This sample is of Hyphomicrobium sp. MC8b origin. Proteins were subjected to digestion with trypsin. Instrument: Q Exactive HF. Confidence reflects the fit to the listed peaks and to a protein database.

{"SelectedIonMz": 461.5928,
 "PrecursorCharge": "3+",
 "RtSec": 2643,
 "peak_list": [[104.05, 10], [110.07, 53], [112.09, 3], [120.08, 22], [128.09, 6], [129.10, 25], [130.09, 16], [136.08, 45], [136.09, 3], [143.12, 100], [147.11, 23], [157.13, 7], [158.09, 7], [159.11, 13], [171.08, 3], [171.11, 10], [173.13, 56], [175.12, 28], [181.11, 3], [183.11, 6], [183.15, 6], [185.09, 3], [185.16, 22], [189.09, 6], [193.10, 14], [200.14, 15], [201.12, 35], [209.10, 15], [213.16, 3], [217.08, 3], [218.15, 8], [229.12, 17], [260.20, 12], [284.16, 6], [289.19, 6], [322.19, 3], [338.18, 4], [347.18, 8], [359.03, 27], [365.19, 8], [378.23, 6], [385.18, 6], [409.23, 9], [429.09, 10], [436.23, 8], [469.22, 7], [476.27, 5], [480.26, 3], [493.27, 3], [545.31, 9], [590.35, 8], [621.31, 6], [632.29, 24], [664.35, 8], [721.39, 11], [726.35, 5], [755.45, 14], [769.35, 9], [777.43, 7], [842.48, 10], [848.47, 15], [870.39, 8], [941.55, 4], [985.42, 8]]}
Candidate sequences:
  GINIHAISTSEIK (high)
Mods: none
Elemental formula: C60H103N17O20
Monoisotopic mass: 1381.7565 Da
Error: +0.0 ppm
Explained intensity: 34%
Bonds covered: 8 of 12
Measured neutral mass: 1381.757 Da
Order not shown by the fragments: G1-I2, N3-I4, S8-T9, S10-E11
Fragment ions: y1 at 147.11; y2 at 260.20; y4 at 476.27; y6 at 664.35; y7 at 777.43; y8 at 848.47; y9^2+ at 493.27; b2 at 171.11; y1-H2O at 129.10; y1-NH3 at 130.09; a2 at 143.12; internal IHA at 322.19; internal NIH at 365.19; internal NIHA at 436.23; Imm-H at 110.07